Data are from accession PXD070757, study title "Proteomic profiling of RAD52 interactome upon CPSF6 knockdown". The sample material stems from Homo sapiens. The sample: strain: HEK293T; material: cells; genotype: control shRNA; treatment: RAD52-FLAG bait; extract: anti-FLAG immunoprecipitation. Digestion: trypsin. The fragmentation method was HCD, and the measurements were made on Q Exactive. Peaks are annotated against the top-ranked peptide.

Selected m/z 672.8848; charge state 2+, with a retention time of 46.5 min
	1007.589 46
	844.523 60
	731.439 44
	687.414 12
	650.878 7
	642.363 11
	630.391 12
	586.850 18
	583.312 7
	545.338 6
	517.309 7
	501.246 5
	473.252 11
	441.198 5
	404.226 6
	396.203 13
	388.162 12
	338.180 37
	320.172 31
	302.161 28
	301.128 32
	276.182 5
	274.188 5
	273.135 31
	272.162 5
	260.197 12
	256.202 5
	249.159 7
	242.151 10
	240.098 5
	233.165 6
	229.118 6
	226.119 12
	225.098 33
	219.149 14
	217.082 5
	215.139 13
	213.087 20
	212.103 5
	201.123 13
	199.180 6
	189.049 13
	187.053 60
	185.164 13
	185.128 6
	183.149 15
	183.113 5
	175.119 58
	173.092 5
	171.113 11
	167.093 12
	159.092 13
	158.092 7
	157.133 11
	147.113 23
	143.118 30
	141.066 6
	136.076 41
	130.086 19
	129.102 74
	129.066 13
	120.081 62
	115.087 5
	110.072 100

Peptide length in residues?
The peptide has 11 residues.

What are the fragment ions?
175.119 y1 +R; 404.226 y3 +TQ; 517.309 y4 +L; 630.391 y5 +L; 731.439 y6 +T; 844.523 y7 +L; 1007.589 y8 +Y; 201.123 b2 +LS; 338.180 b3 +H; 501.246 b4 +Y; 158.092 y1-NH3; 183.113 b2-H2O; 320.172 b3-H2O; 473.252 a4; 388.162 int. SHY; 110.072 immonium H; 136.076 immonium Y

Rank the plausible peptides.
LSHYLTLLTQR, probability 0.99